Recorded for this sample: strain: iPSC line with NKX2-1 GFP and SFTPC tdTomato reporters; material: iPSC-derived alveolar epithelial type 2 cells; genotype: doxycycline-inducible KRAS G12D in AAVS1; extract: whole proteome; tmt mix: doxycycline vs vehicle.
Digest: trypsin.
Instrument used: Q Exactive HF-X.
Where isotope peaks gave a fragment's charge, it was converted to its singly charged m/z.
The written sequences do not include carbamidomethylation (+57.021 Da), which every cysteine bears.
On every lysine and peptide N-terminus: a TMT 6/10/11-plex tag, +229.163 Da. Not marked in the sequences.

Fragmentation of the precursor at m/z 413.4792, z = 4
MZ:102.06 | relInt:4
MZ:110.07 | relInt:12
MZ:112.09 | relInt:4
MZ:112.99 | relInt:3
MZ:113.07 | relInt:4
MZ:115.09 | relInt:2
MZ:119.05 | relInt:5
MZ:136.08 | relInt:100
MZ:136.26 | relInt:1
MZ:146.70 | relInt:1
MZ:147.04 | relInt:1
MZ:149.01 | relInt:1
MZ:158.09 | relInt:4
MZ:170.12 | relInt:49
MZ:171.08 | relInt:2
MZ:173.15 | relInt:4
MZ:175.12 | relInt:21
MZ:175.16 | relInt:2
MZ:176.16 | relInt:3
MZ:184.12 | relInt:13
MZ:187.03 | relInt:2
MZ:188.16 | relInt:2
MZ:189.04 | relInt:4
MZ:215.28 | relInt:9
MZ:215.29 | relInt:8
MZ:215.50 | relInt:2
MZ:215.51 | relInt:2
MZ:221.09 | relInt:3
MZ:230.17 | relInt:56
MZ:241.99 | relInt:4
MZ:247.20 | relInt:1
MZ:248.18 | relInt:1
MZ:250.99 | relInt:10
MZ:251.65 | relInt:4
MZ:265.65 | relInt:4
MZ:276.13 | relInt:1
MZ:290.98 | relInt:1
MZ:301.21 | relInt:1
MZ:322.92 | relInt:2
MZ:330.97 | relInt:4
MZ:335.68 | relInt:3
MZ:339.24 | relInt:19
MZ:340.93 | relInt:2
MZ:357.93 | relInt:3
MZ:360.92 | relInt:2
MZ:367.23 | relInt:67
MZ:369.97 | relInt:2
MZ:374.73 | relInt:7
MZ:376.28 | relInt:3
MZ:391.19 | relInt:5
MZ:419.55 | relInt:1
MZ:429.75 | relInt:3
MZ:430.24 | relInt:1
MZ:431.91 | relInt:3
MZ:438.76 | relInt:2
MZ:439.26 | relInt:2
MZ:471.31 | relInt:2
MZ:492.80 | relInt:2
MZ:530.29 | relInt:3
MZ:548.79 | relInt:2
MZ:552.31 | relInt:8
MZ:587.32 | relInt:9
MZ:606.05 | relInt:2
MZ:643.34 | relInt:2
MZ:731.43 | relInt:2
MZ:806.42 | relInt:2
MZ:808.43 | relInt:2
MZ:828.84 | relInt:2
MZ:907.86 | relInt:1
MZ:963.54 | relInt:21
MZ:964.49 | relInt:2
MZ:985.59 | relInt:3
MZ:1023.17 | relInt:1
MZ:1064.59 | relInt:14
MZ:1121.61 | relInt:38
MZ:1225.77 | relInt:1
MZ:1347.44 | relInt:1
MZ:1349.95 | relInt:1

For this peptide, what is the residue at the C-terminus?
The residue is arginine (R).

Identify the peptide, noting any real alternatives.
HYGTSQKSER
Certainty: 99%

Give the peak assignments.
imm(E) = 102.06, imm(H) = 110.07, imm(R-17) = 112.09, imm(Y) = 136.08, y(1)-17 = 158.09, y(1) = 175.12, b(1)^2+ = 184.12, int YG = 221.09, whole tag = 230.17, b(2)^2+ = 265.65, b(4)-18^2+ = 335.68, a(1) = 339.24, b(1) = 367.23, y(4)^2+ = 374.73, y(3) = 391.19, y(5)-18^2+ = 429.75, y(5)-17^2+ = 430.24, y(5)^2+ = 438.76, y(5)^2+ isotope = 439.26, b(2) = 530.29, y(8)-18^2+ = 552.31, b(3) = 587.32, y(4)-17 = 731.43, y(6) = 963.54, y(7) = 1064.59, y(8) = 1121.61

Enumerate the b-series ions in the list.
b1, b2 and b3.

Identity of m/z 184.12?
That peak, m/z 184.12, is b(1)^2+: the first residue (H), charge 2+.

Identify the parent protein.
S-adenosylmethionine synthase isoform type-2 (MAT2A, P31153), residues 334 to 343.